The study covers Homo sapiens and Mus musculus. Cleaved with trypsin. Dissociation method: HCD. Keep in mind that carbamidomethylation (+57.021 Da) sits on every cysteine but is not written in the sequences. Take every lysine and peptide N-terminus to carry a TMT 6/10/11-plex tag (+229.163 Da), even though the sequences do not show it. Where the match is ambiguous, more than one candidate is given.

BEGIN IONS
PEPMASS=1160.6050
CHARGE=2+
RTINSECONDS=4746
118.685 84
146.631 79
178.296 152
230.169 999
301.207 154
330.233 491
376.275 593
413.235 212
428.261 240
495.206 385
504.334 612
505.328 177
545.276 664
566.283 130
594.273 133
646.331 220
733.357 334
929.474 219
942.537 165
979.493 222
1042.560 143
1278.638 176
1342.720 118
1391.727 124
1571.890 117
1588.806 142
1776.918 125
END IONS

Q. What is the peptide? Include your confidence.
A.
1) AEDTSPVIGELWSSDQK: confident, 99%

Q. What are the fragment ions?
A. 230.169 cleaved tag, 545.276 b3, 504.334 y2, 376.275 y1, 733.357 b5, 979.493 y6, 646.331 b4, 929.474 b7, 1278.638 y9, 301.207 b1, 1042.560 b8, 1391.727 y10

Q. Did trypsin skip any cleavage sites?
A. No missed cleavages.

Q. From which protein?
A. Ankyrin repeat and LEM domain-containing protein 2 (Ankle2, Q6P1H6, Mus musculus), residues 491 to 507.

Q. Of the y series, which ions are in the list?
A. y1, y2, y6, y9 and y10.

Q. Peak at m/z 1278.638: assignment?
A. m/z 1278.638 is labelled y9, which refers to the last 9 residues (GELWSSDQK), charge 1+.